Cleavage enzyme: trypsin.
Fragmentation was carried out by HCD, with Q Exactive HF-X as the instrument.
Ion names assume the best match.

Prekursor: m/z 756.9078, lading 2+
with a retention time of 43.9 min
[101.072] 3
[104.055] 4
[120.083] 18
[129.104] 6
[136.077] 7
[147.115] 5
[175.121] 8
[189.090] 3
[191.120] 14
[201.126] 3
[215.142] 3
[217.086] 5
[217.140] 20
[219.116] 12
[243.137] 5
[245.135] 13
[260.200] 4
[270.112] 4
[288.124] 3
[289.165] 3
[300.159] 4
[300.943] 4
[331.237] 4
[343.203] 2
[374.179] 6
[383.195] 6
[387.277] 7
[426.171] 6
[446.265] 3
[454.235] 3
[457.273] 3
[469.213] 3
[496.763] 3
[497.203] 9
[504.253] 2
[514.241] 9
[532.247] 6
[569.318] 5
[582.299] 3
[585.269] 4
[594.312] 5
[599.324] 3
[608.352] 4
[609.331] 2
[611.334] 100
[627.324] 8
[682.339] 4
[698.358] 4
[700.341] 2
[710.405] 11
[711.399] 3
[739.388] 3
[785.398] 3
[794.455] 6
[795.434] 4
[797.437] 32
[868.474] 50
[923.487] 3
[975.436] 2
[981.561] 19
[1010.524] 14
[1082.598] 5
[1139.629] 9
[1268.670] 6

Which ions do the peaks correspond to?
ion	m/z
y1 +R	175.12
y3 +GG	289.17
y6 +PPQ	611.33
y7 +V	710.41
y8 +S	797.44
y9 +A	868.47
y10 +I	981.56
y12 +GT	1139.63
y13 +E	1268.67
b2 +ML	245.14
b3 +E	374.18
b5 +GT	532.25
y6-NH3	594.31
b5-H2O	514.24
b6-H2O	627.32
b7-H2O	698.36
b8-H2O	785.40
a2	217.14
a5	504.25
TI internal	215.14
LE internal	243.14
EGT-H2O internal	270.11
EGT internal	288.12
LEG internal	300.16
GTIA internal	343.20
Q immonium	101.07
M immonium	104.06

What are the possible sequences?
MLEGTIASVPPQGGR, probability 0.99

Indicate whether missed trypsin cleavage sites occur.
None present.